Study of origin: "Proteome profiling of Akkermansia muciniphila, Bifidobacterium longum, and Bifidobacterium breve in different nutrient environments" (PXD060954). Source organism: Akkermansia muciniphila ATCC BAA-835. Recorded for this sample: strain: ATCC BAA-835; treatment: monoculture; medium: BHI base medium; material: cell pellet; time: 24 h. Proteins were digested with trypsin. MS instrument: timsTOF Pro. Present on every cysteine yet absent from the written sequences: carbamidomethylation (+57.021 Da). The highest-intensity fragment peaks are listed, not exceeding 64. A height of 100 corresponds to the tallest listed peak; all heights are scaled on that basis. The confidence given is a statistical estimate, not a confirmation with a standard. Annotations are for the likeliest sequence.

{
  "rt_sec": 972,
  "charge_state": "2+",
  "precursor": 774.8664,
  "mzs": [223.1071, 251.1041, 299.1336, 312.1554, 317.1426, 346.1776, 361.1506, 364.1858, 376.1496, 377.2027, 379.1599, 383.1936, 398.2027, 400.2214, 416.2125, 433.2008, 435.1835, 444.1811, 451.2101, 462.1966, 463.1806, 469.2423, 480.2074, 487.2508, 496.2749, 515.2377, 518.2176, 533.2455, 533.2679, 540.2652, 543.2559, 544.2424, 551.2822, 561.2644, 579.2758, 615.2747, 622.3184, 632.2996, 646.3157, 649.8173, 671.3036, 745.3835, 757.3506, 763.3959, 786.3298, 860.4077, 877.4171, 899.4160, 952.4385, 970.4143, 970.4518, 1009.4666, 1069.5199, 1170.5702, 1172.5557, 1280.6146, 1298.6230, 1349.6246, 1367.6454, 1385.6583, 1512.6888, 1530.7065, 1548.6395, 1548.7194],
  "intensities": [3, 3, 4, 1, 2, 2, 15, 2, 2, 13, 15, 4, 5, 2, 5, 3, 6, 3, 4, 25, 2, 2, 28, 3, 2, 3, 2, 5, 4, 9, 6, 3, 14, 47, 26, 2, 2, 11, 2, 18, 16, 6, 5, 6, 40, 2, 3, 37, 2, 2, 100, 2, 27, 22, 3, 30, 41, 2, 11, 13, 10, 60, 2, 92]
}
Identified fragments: {"223.1071": "a2", "251.1041": "b2", "299.1336": "int(SQT-H2O)", "317.1426": "int(SQT)", "361.1506": "b3-H2O", "377.2027": "y3", "379.1599": "b3", "416.2125": "int(SQTV)", "462.1966": "b4-H2O", "463.1806": "b4-NH3", "480.2074": "b4", "540.2652": "y4", "551.2822": "a5", "561.2644": "b5-H2O", "579.2758": "b5", "632.2996": "b6-H2O", "649.8173": "y11++", "671.3036": "y5", "745.3835": "b7-H2O", "763.3959": "b7", "786.3298": "y6", "860.4077": "b8-H2O", "899.4160": "y7", "952.4385": "y8-H2O", "970.4518": "y8", "1009.4666": "b9", "1069.5199": "y9", "1170.5702": "y10", "1280.6146": "y11-H2O", "1298.6230": "y11", "1367.6454": "y12-H2O", "1385.6583": "y12", "1548.7194": "prec"}
Likeliest peptide: YSQTVALDMYTEK
Estimated probability: 0.99
Competing matches: none in contention
Elemental formula: C68H105N15O24S
Calculated monoisotopic mass: 1547.7178 Da
Error: +0.3 ppm
Matched intensity: 81%
Cleavages seen: 10 of 12
Protein match: Fumarate hydratase class I (Amuc_2144, B2UPS4)
Measured neutral mass: 1547.718 Da